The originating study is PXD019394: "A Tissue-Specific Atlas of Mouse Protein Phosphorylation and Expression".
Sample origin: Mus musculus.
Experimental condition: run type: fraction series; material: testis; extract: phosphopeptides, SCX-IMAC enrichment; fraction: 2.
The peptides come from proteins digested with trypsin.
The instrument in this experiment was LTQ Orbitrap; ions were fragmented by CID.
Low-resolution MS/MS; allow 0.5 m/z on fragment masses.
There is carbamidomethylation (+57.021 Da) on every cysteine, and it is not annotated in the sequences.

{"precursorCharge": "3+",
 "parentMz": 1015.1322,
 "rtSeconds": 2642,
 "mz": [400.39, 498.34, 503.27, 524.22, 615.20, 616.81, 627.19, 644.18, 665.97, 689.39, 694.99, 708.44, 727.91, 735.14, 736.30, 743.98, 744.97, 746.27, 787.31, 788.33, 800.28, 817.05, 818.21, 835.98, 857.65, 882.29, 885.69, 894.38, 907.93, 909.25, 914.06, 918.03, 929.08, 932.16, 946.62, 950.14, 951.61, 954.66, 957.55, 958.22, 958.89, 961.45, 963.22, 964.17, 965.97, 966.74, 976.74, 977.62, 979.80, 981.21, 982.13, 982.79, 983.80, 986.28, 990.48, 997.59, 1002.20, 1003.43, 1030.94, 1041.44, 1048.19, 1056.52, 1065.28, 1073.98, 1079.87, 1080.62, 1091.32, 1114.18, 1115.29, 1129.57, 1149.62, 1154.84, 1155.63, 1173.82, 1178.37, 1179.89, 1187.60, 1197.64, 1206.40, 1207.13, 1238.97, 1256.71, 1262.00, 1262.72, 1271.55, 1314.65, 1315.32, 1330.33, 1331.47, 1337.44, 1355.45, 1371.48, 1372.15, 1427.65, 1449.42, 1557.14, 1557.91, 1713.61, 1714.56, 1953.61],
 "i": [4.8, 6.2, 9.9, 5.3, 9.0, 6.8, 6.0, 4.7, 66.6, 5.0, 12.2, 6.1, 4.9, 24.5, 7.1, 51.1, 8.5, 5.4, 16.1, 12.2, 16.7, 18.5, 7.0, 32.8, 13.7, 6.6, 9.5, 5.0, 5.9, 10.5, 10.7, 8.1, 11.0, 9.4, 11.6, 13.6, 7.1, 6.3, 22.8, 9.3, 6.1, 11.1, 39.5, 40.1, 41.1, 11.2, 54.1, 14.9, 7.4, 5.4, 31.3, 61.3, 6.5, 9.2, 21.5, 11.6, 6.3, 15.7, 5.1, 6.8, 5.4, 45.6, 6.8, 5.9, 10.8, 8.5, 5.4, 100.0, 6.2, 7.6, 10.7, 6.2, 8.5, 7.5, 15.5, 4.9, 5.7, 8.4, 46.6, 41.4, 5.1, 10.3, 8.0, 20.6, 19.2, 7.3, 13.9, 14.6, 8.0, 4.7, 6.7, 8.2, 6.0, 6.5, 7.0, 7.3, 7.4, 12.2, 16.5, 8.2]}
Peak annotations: {"y21^2+": 1114.18, "y12^2+": 665.97, "precursor-98^3+": 982.79, "b20^2+": 976.74, "y13^2+": 743.98, "y24^2+": 1206.40, "y20^2+": 1056.52, "y18^2+ or y19-98^2+": 964.17, "y8": 963.22, "y15^2+": 835.98, "y6": 735.14, "y28^3+": 957.55, "y25^2+": 1271.55, "b8": 817.05, "y14^2+": 800.28, "y23^2+": 1178.37, "y12": 1330.33, "b17^2+": 857.65, "b17": 1713.61, "y13-98^2+": 694.99, "y17^2+": 929.08, "b9-18": 914.06, "y22^2+": 1149.62, "b4": 503.27, "y16^2+": 885.69, "b9": 932.16, "b5-17": 615.20, "b22-18^2+": 1080.62, "y24-18^2+": 1197.64, "y27^2+ or b27^2+": 1371.48, "y25-18^2+": 1262.00, "y12 isotope": 1331.47, "y26^2+": 1314.65, "y6 isotope": 736.30, "b8 isotope": 818.21, "y12-98^2+": 616.81, "b14-18": 1355.45, "b10-17": 1002.20, "b23^2+": 1154.84, "b7": 746.27, "y9": 1091.32, "b25^2+": 1238.97}
Sequence: (+42.01)-MQNSEGGADSPASVALRPAAQPMPAS(+79.97)PQR (prob. 99%)
Mods: acetylation on the N-terminus and phosphorylation on S26 | Chemical formula: C122H200N39O46PS2 | Calculated mass: 3042.3689 Da | Mass error: +1.9 ppm | Intensity explained: 60% | Cleavages seen: 18 of 28 | Protein: DNA-binding protein RFX2 (Rfx2, P48379) | Residues: 1-29 | Taxon: Mus musculus | Measured neutral mass: 3042.375 Da